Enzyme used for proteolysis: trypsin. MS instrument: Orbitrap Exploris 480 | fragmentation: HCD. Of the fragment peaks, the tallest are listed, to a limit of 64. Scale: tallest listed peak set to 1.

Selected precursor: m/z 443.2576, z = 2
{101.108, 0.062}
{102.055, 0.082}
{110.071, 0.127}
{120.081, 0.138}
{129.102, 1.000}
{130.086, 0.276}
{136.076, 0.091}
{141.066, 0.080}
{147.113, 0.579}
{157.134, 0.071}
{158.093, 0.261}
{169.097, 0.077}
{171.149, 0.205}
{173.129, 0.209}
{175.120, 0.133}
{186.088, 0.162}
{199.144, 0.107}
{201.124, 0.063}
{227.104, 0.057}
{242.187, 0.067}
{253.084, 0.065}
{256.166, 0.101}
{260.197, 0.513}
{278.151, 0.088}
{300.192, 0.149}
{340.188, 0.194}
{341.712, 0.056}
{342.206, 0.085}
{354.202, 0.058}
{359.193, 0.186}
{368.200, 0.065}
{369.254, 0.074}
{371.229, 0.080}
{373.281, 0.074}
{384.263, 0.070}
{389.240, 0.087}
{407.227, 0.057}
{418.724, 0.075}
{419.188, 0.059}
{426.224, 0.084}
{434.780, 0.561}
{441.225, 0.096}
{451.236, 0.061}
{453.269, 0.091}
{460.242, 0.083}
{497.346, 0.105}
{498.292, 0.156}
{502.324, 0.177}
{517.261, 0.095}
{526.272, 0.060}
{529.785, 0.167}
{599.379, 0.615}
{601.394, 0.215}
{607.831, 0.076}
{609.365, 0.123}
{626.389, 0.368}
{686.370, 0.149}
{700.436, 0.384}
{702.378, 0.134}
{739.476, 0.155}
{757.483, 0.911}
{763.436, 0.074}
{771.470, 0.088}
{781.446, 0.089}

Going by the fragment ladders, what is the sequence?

Precursor neutral mass is 884.501 Da (m/z 443.2576, charge state 2+).

y series | from C-terminus | start H2O + H+ (19.018):
y1 147.113: +128.095 = K
y2 260.197: +113.084 = L/I
y3 373.281: +113.084 = L/I
y4 502.324: +129.043 = E
y5 599.379: +97.055 = P
y7 771.470: +172.091 = a gap that may be A + T (this step gives no order)
Gap from the last y ion to MH+: 114.04 = N

So far the sequence reads N(172.091 Da)PELLK, with masses in place of the unread parts. Read L as L or I.

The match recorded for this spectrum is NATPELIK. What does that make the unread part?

Gap 172.091 -> AT (172.085)
Peptide mass: 884.497 Da (calculated).

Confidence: 0.99
Interpreted peaks:
| m/z | ion |
|---|---|
| 147.113 | y1 |
| 260.197 | y2 |
| 373.281 | y3 |
| 502.324 | y4 |
| 599.379 | y5 |
| 300.192 | y5^2+ |
| 771.470 | y7 |
| 186.088 | b2 |
| 129.102 | y1-H2O |
| 130.086 | y1-NH3 |
| 242.187 | y2-H2O |
| 341.712 | y6-H2O^2+ |
| 342.206 | y6-NH3^2+ |
| 158.093 | a2 |
| 340.188 | PEL internal |
| 453.269 | PELI internal |
| 101.108 | imm(K) |
| 102.055 | imm(E) |